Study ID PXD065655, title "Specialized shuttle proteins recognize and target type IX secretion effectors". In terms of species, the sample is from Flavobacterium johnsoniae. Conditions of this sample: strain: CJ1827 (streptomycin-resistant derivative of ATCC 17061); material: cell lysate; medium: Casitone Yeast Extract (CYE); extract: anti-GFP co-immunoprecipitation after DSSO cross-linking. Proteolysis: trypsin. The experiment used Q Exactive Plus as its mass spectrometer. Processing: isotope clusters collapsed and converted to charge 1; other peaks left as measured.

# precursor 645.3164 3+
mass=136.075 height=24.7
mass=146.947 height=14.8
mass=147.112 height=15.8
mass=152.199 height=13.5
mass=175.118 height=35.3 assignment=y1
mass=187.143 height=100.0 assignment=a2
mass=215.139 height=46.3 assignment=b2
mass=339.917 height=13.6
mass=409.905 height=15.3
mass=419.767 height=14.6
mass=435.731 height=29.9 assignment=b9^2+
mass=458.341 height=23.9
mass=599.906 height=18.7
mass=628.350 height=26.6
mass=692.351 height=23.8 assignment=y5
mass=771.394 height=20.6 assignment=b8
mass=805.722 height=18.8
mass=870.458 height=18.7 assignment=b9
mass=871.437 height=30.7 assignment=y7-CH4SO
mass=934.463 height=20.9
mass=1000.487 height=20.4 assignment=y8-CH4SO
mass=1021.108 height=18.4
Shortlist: {"TIGHHGPAVENEWM[Oxidation]ALR": 0.90}
PTMs: oxidation on M14
Error: +0.5 ppm
Matched intensity: 58%
Backbone bonds with an ion: 5 of 16
Protein match: DUF4861 domain-containing protein (Fjoh_3122, A5FF84)
Measured neutral mass: 1932.927 Da
Order taken from the database: T1-I2, G3-A8, E10-E12, W13-L16